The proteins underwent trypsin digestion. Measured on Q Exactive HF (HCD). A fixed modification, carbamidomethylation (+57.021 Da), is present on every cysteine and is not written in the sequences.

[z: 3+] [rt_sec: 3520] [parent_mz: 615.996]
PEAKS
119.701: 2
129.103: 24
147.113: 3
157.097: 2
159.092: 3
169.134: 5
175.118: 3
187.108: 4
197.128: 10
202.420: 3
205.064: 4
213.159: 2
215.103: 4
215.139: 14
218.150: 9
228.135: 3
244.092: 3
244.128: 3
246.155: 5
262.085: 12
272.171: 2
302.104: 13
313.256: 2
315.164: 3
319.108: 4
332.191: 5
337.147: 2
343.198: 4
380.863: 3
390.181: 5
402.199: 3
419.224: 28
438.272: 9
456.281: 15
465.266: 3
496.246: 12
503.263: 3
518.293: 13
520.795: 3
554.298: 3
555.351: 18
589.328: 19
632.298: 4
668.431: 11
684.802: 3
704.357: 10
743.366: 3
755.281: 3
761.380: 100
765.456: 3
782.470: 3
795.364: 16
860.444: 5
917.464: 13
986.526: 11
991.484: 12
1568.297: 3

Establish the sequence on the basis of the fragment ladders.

A neutral mass of 1844.966 Da follows from the precursor at m/z 615.996 with charge 3+.

Series: y; read from: C-terminus; start: water plus a proton (19.018):
y1 147.113: +128.095 = K
y2 218.150: +71.037 = A
y3 332.191: +114.041 = N
y4 419.224: +87.033 = S
y5 518.293: +99.069 = V
y6 589.328: +71.035 = A
y7 704.357: +115.029 = D
y8 761.380: +57.023 = G
y9 860.444: +99.064 = V
y10 917.464: +57.020 = G
From the final y ion to the full peptide (MH+): 928.51 = an unresolved gap

From a start of one proton (1.007), the b ions read from the N-terminal end:
b2 215.103: +214.096 = maybe D + V; order not shown
b3 343.198: +128.095 = K
b4 456.281: +113.083 = L/I
b5 555.351: +99.070 = V
b6 668.431: +113.080 = L/I
b7 782.470: +114.039 = N
b9 986.526: +204.056 = maybe G + M(+15.99); order not shown

Across the two ladders, b 782.470 to the complement of y 917.464: 147.05 = M(+15.99)

These steps get as far as <gap 214.096>KLVLNM(ox)GVGDAVSNAK, leaving the gaps open. Each L may be isoleucine.

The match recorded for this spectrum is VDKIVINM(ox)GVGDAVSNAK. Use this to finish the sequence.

VD accounts for the 214.096 gap (calc. 214.095).
Whole peptide: calculated 1844.967 Da, measured 1844.966.

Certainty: very strong, 99%
Peak identities: 129.103 -> y1-H2O, 147.113 -> y1, 157.097 -> internal GV, 187.108 -> a2, 205.064 -> internal M(ox)G, 213.159 -> internal IV, 215.103 -> b2, 218.150 -> y2, 228.135 -> internal IN, 244.092 -> internal GDA, 244.128 -> internal DK, 262.085 -> internal NM(ox), 315.164 -> y3-NH3, 319.108 -> internal NM(ox)G, 332.191 -> y3, 343.198 -> b3, 402.199 -> y4-NH3, 419.224 -> y4, 438.272 -> b4-H2O, 456.281 -> b4, 465.266 -> b8^2+, 518.293 -> y5, 555.351 -> b5, 589.328 -> y6, 668.431 -> b6, 704.357 -> y7, 743.366 -> y8-H2O, 761.380 -> y8, 765.456 -> b7-NH3, 782.470 -> b7, 860.444 -> y9, 917.464 -> y10, 986.526 -> b9